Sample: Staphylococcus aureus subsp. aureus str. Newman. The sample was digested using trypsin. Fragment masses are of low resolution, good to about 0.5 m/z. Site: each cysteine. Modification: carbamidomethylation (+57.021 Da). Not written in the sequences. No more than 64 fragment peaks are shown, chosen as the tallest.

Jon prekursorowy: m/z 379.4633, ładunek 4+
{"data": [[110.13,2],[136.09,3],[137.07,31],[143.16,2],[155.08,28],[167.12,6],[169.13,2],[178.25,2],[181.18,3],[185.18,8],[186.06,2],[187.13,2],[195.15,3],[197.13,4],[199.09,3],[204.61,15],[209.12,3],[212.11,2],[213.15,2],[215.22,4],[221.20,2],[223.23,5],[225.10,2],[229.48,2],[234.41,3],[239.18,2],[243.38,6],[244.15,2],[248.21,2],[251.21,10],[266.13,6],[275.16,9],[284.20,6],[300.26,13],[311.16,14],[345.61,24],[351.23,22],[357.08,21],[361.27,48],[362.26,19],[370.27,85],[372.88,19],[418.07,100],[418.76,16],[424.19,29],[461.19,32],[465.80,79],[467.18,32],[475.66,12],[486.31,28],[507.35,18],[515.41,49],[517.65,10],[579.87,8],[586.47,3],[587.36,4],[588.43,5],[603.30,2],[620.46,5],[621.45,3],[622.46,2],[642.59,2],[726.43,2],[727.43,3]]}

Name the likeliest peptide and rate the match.
K(+8.01)R(+10.01)QTQAAAGVEAMK(+8.01)
P(correct): 98%

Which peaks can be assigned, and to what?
{"137.07": "y1-18", "155.08": "y1", "275.16": "a2", "311.16": "b9^3+", "357.08": "y3 or y7^2+", "465.80": "b9^2+", "486.31": "y4", "515.41": "b10^2+", "579.87": "b11^2+"}

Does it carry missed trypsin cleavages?
No missed cleavages.

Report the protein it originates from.
Cell division protein FtsZ (ftsZ, P0A031), residues 142 to 155; the same sequence is also encoded elsewhere (other genes: 2).